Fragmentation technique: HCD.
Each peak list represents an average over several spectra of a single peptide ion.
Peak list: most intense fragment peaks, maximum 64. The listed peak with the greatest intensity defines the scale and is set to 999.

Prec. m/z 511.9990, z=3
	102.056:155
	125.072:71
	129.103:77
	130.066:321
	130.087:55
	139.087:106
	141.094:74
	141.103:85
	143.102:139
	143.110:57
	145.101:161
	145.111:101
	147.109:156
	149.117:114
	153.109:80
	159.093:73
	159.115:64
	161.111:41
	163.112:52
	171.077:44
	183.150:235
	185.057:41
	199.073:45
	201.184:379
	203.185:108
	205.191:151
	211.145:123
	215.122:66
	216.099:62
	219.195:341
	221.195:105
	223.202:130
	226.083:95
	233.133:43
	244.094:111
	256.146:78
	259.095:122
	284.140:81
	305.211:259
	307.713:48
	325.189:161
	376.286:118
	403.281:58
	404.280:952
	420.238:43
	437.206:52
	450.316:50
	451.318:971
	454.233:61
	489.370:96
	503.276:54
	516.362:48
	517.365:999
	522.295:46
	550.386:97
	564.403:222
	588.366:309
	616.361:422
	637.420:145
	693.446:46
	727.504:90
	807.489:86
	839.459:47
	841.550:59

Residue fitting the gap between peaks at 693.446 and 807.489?
The residue mass of asparagine (N) is 114.043, which matches the gap of 114.043.

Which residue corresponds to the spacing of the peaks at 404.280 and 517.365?
The match is leucine or isoleucine (L/I): gap 113.085, residue mass 113.084.

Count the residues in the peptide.
Length: 8 residues.

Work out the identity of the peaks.
451.318 = y1 +K[iTRAQ8plex]; 564.403 = y2 +L; 693.446 = y3 +E; 807.489 = y4 +N; 404.280 = b1 +[iTRAQ8plex]-V; 517.365 = b2 +L; 727.504 = b4 +PL; 841.550 = b5 +N; 376.286 = a1; 489.370 = a2; 325.189 = int. PLN; 454.233 = int. PLNE; 102.056 = immonium E; 305.211 = tag ion

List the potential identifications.
[iTRAQ8plex]-VLPLNELK[iTRAQ8plex], very strong, 99%

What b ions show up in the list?
b1, b2, b4 and b5.